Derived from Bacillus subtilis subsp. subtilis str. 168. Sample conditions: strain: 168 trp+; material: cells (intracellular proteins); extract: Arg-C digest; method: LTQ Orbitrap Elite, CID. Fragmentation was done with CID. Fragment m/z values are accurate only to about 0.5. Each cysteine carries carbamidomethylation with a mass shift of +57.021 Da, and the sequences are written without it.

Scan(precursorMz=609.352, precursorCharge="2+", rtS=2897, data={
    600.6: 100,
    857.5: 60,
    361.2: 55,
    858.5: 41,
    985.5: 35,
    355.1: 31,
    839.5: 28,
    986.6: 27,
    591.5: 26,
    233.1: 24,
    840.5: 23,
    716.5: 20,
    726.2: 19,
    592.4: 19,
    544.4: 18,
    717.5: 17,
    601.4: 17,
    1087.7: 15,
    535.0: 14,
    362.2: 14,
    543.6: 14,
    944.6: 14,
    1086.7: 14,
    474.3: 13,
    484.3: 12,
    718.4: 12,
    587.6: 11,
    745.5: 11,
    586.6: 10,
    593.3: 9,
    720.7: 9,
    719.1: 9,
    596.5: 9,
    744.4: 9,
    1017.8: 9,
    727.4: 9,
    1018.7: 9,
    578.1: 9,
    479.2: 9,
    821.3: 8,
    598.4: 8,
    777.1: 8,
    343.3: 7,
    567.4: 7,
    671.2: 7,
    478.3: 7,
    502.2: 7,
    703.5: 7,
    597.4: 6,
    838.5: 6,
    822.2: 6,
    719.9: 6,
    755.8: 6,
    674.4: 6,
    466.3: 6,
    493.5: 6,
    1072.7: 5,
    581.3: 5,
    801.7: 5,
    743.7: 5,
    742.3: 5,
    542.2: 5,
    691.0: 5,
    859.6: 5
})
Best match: SLDSVELIKTL (confidence 0.99)
Modifications: none; Formula: C54H96N12O19; Matched intensity: 54%; Cleavages seen: 7 of 10; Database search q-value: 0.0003; Precursor neutral mass: 1216.689 Da; Peptide ends: one end was not made by the enzyme
Annotated peaks:
y2	233.1
y3-H2O	343.3
y3	361.2
y3 M+1	362.2
y4	474.3
b5-H2O	484.3
b5	502.2
y5	587.6
p-H2O++	600.6
y6	716.5
b7-H2O	726.2
b7-H2O M+1	727.4
b7	744.4
b8-H2O	839.5
b8	857.5
b8 M+1	858.5
b9	985.5
b9 M+1	986.6
y9	1017.8
b10	1086.7